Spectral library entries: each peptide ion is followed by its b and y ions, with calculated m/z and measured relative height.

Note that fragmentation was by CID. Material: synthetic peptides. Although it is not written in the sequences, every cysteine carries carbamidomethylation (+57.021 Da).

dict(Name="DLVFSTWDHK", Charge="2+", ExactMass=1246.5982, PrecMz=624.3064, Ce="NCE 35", peaks=[(229.1183, 32, "b2"), (284.1717, 8, "y2"), (328.1867, 25, "b3"), (387.1825, 2, "y6^2+"), (399.1987, 5, "y3"), (460.7167, 15, "y7^2+"), (475.2551, 6, "b4"), (510.2509, 52, "y8^2+"), (562.2871, 3, "b5"), (566.7929, 16, "y9^2+"), (585.2780, 10, "y4"), (663.3348, 1, "b6"), (686.3256, 15, "y5"), (773.3577, 55, "y6"), (920.4261, 100, "y7"), (964.4411, 2, "b8"), (1019.4945, 17, "y8"), (1101.5000, 5, "b9")])

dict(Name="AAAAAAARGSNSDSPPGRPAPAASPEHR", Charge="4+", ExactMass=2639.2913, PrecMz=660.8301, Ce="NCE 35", peaks=[(214.1186, 6, "b3"), (269.6403, 3, "y4^2+"), (285.1557, 11, "b4"), (312.1779, 6, "y2"), (313.1562, 3, "y5^2+"), (348.6748, 1, "y6^2+"), (356.1928, 14, "b5"), (399.7145, 3, "b10^2+"), (427.2299, 8, "b6"), (432.7198, 6, "y8^2+"), (448.2373, 4, "y13^3+"), (456.7359, 4, "b11^2+"), (480.5883, 61, "y14^3+"), (498.2671, 4, "b7"), (500.2520, 9, "b12^2+"), (509.5989, 33, "y15^3+"), (516.7647, 2, "y10^2+"), (538.2732, 13, "y4"), (547.9412, 4, "y16^3+"), (557.7654, 9, "b13^2+"), (569.2837, 2, "b19^3+"), (576.9519, 3, "y17^3+"), (592.9627, 11, "b20^3+"), (601.2814, 15, "b14^2+"), (614.9662, 7, "y18^3+"), (623.3260, 2, "y12^2+"), (625.3052, 57, "y5"), (643.9769, 6, "y19^3+"), (648.9927, 3, "b22^3+"), (649.8078, 3, "b15^2+"), (654.3682, 9, "b8"), (671.8524, 37, "y13^2+"), (672.6717, 7, "b23^3+"), (696.3423, 5, "y6"), (701.6824, 2, "b24^3+"), (711.3896, 6, "b9"), (715.0178, 14, "y21^3+"), (720.3787, 88, "y14^2+"), (726.8449, 1, "b17^2+"), (734.0333, 1, "b25^3+"), (738.6968, 56, "y22^3+"), (762.3759, 91, "y23^3+"), (763.8948, 64, "y15^2+"), (767.3795, 1, "y7"), (786.0549, 100, "y24^3+"), (798.4217, 8, "b10"), (804.8955, 8, "b18^2+"), (809.7339, 96, "y25^3+"), (821.4083, 23, "y16^2+"), (822.7338, 8, "b27^3+"), (833.4130, 91, "y26^3+"), (857.0920, 6, "y27^3+"), (864.4323, 4, "y8"), (864.9243, 13, "y17^2+"), (888.9404, 9, "b20^2+"), (912.4646, 5, "b11"), (921.9457, 6, "y18^2+"), (937.4668, 2, "b21^2+"), (972.9854, 6, "b22^2+"), (993.9725, 3, "y20^2+"), (999.4966, 2, "b12"), (1008.5039, 7, "b23^2+"), (1032.5221, 2, "y10"), (1052.0199, 5, "b24^2+"), (1114.5236, 10, "b13"), (1165.0676, 1, "b26^2+"), (1201.5557, 9, "b14")])

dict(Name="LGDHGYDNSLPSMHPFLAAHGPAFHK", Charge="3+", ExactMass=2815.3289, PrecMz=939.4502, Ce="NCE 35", peaks=[(284.1717, 8, "y2"), (328.6794, 1, "y6^2+"), (379.6588, 1, "b7^2+"), (423.1987, 17, "b4"), (431.2401, 7, "y3"), (432.7274, 5, "y8^2+"), (468.2459, 5, "y9^2+"), (480.2201, 8, "b5"), (502.2773, 1, "y4"), (536.7383, 4, "b10^2+"), (598.3222, 3, "y11^2+"), (599.3300, 17, "y5"), (628.7808, 5, "b12^2+"), (643.2834, 20, "b6"), (646.8486, 53, "y12^2+"), (656.3515, 34, "y6"), (694.3010, 3, "b13^2+"), (715.3780, 13, "y13^2+"), (758.3104, 53, "b7"), (762.8304, 42, "b14^2+"), (780.8983, 7, "y14^2+"), (793.4104, 30, "y7"), (811.3568, 21, "b15^2+"), (824.4143, 9, "y15^2+"), (864.4475, 46, "y8"), (872.3533, 29, "b8"), (872.9407, 100, "y16^2+"), (884.8911, 32, "b16^2+"), (929.4827, 7, "y17^2+"), (959.3854, 13, "b9"), (972.9987, 12, "y18^2+"), (976.9516, 29, "b18^2+"), (1012.4702, 24, "b19^2+"), (1030.0201, 54, "y19^2+"), (1048.5687, 12, "y10"), (1072.4694, 64, "b10"), (1080.9996, 32, "b20^2+"), (1087.5337, 25, "y20^2+"), (1109.5104, 16, "b21^2+"), (1158.0367, 5, "b22^2+"), (1169.5222, 24, "b11"), (1193.5553, 11, "b23^2+"), (1195.6371, 14, "y11"), (1197.5760, 51, "y22^2+"), (1256.5542, 3, "b12"), (1266.1055, 3, "y23^2+"), (1267.0895, 25, "b24^2+"), (1292.6898, 89, "y12"), (1323.6190, 4, "y24^2+"), (1335.6190, 13, "b25^2+"), (1352.1296, 3, "y25^2+"), (1387.5947, 18, "b13"), (1429.7488, 5, "y13"), (1524.6536, 21, "b14"), (1744.8740, 4, "y16"), (1857.9581, 1, "y17")])